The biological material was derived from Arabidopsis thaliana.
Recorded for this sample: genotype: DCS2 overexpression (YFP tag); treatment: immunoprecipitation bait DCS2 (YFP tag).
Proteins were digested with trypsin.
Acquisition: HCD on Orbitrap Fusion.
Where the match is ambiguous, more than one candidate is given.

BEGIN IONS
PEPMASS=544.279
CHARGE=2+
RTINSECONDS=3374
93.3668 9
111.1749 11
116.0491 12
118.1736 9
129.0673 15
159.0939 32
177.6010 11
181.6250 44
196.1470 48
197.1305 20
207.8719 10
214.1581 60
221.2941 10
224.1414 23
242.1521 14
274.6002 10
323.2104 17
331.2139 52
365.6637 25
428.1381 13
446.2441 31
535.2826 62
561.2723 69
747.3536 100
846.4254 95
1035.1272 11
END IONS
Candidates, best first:
  QIVWDDGVR: 99%
Modifications: none
Elemental formula: C48H74N14O15
Calculated monoisotopic mass: 1086.5458 Da
Intensity explained: 71%
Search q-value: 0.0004
Peak assignments: [(747.35, "y6"), (846.43, "y7"), (561.27, "y5"), (535.28, "precursor-H2O^2"), (214.16, "a2"), (331.21, "y3"), (159.09, "imm W"), (446.24, "y4"), (365.66, "y6-NH3^2"), (224.14, "b2-H2O"), (323.21, "b3-H2O"), (242.15, "b2")]